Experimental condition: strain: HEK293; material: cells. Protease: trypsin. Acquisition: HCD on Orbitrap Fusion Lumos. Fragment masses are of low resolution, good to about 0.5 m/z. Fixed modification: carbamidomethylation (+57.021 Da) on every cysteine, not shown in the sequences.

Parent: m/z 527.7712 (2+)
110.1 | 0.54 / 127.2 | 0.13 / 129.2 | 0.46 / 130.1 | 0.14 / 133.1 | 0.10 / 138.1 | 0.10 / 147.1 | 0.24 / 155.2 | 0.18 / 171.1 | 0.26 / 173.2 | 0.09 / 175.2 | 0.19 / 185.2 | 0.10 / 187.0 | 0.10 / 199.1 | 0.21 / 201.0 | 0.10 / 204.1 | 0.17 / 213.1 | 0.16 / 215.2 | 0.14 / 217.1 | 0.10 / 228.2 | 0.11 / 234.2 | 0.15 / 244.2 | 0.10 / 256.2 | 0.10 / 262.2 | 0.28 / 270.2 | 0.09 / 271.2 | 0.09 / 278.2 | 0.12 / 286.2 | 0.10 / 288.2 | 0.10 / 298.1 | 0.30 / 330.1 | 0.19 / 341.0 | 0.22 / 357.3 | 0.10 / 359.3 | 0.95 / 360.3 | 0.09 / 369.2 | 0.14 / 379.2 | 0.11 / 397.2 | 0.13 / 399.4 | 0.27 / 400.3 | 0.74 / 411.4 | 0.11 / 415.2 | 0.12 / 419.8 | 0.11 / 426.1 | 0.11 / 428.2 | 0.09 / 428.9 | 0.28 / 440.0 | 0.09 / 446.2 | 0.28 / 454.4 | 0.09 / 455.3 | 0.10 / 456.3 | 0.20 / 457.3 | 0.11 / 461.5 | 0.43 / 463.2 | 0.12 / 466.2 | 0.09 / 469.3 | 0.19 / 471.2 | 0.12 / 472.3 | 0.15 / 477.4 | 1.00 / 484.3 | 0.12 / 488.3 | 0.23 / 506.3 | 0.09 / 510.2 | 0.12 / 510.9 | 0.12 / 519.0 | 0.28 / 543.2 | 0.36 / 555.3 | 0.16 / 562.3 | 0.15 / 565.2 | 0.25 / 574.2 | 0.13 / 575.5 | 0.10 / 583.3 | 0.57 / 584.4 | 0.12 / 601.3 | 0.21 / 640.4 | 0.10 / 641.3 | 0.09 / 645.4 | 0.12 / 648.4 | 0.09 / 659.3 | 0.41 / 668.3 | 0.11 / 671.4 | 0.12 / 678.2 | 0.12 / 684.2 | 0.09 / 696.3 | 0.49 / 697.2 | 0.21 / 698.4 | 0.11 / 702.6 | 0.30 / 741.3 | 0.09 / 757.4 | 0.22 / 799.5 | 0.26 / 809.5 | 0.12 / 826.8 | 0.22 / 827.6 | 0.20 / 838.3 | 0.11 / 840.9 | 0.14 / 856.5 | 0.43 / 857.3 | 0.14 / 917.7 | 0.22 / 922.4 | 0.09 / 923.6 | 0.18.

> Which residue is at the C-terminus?
Lysine (K).

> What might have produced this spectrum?
HCVSVIPDK
How sure: 0.99

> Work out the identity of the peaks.
y1 = 147.1 | y2 = 262.2 | y3 = 359.3 | y4 = 472.3 | y7 = 757.4 | b2 = 298.1 | b3 = 397.2 | b5 = 583.3 | b6 = 696.3 | y1-H2O = 129.2 | y6-H2O = 640.4 | b3-H2O = 379.2 | b4-H2O = 466.2 | b5-H2O = 565.2 | a2 = 270.2 | a3 = 369.2 | precursor-H2O++ = 519.0 | y3 M+1 = 360.3 | b5 M+1 = 584.4 | b6 M+1 = 697.2

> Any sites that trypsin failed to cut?
No missed sites.

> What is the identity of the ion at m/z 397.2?
m/z 397.2 represents b3, namely the first 3 residues (HCV), charge 1+.